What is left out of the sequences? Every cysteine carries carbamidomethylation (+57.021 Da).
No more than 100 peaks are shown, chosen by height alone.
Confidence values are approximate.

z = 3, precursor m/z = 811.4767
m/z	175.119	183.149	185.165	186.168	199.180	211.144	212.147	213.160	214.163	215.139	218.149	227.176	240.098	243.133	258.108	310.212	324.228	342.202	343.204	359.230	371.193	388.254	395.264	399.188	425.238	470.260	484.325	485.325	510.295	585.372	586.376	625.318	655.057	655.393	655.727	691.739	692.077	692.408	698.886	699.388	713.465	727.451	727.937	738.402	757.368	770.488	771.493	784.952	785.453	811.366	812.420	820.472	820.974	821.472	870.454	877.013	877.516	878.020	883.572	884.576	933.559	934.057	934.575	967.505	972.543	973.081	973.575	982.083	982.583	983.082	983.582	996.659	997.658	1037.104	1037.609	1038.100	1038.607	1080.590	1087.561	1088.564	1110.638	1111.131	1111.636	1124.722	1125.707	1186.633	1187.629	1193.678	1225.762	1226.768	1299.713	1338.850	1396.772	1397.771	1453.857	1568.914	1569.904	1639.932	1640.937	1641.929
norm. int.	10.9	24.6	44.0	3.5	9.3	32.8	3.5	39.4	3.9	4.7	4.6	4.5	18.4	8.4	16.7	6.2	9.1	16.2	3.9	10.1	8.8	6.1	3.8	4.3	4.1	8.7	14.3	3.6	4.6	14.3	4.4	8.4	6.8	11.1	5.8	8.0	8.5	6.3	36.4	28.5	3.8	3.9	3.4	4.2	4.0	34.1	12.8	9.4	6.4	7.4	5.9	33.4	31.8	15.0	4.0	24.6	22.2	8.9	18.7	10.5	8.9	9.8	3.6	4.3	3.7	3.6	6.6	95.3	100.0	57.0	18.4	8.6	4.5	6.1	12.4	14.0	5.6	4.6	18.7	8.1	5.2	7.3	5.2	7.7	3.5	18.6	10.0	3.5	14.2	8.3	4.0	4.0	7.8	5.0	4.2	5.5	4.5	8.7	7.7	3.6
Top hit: VLEQPLIADDITQLIGKTPLVR, probability 99%
Modifications: none | Formula: C110H190N28O33 | Theoretical neutral mass: 2431.4050 Da | Error: +1.3 ppm | Explained intensity: 75% | Cleavages seen: 18 of 21 | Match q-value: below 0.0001 | From protein: Cysteine synthase (CYS, D7G5F6) | Measured neutral mass: 2431.408 Da | Order not shown by the fragments: V1-L2, P19-V21
Explained peaks: 175.119 -> y1 | 484.325 -> y4 | 585.372 -> y5 | 713.465 -> y6 | 770.488 -> y7 | 883.572 -> y8 | 996.659 -> y9 | 1124.722 -> y10 | 1225.762 -> y11 | 1338.850 -> y12 | 1453.857 -> y13 | 1568.914 -> y14 | 784.952 -> y14++ | 1639.932 -> y15 | 820.472 -> y15++ | 877.013 -> y16++ | 933.559 -> y17++ | 982.083 -> y18++ | 1110.638 -> y20++ | 213.160 -> b2 | 342.202 -> b3 | 470.260 -> b4 | 973.081 -> y18-H2O++ | 973.575 -> y18-NH3++ | 1037.104 -> y19-H2O++ | 1037.609 -> y19-NH3++ | 185.165 -> a2 | 183.149 -> internal-PL-CO | 211.144 -> internal-PL | 215.139 -> internal-IT | 240.098 -> internal-EQ-H2O | 243.133 -> internal-LE | 258.108 -> internal-EQ | 310.212 -> internal-PLV | 371.193 -> internal-LEQ | 395.264 -> internal-PLIA | 510.295 -> internal-PLIAD | 625.318 -> internal-PLIADD | 186.168 -> a2 isotope | 212.147 -> internal-PL isotope | 214.163 -> b2 isotope | 343.204 -> b3 isotope | 485.325 -> y4 isotope | 586.376 -> y5 isotope | 771.493 -> y7 isotope | 785.453 -> y14++ isotope | 820.974 -> y15++ isotope | 821.472 -> y15++ 2nd isotope | 877.516 -> y16++ isotope | 878.020 -> y16++ 2nd isotope | 884.576 -> y8 isotope | 934.057 -> y17++ isotope | 982.583 -> y18++ isotope | 983.082 -> y18++ 2nd isotope | 983.582 -> y18++ 3rd isotope | 997.658 -> y9 isotope | 1111.131 -> y20++ isotope | 1111.636 -> y20++ 2nd isotope | 1226.768 -> y11 isotope | 1640.937 -> y15 isotope | 1641.929 -> y15 2nd isotope
Another precursor seems to contribute: LLPLVDENDLIGLAK, 2+, precursor 811.97. Ions: 218.149 -> y2 | 227.176 -> b2 | 324.228 -> b3 | 388.254 -> y4 | 1087.561 -> y10 | 1186.633 -> y11 | 1299.713 -> y12 | 1396.772 -> y13

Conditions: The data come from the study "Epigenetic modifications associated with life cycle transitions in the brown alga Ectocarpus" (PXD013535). The sample derives from Ectocarpus siliculosus. The sample: strain: Ec32; material: histones from isolated nuclei; extract: acid-extracted histones, SDS-PAGE gel band, protease digest. Peptides were generated by digestion with trypsin. Which instrument and fragmentation? Q Exactive HF-X and HCD.